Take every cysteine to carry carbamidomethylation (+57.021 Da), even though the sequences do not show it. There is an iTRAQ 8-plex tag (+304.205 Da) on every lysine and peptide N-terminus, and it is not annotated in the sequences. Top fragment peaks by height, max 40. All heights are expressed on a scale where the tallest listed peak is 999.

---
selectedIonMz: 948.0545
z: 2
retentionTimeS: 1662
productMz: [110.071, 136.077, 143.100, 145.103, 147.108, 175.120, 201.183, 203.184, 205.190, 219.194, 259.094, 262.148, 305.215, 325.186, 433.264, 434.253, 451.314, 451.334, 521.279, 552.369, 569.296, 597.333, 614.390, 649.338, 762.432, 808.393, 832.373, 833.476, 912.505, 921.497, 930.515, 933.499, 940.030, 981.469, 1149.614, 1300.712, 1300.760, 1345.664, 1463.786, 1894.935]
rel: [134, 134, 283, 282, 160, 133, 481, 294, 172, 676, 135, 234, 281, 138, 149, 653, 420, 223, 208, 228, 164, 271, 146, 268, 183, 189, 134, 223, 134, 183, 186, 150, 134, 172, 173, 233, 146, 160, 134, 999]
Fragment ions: 136.077 -> Imm-Y | 434.253 -> b1 | 451.314 -> y1 | 521.279 -> b2 | 614.390 -> y2 | 649.338 -> b4 | 762.432 -> b5 | 833.476 -> b6
Likeliest peptide: ESAGLAFSTLYK, firm
Mods: only the fixed ones; Elemental formula: C73[13C]14H139N19[15N]2O25; Calculated monoisotopic mass: 1894.0661 Da; Bond coverage: 7 of 11; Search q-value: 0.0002; From protein: TOG domain-containing protein (Ahy_B06g081346, A0A444YKV6); Position in protein: 2011-2022; Measured neutral mass: 1894.094 Da

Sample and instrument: The origin of the sample is Arachis hypogaea. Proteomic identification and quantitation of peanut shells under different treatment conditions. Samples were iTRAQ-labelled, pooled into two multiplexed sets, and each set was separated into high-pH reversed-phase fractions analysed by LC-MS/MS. Recorded for this sample: run type: fraction series; material: shell; extract: high-pH reversed-phase peptide fraction; itraq channels: mixed treatment conditions. Proteins were digested with trypsin. Note that the instrument was TripleTOF 5600.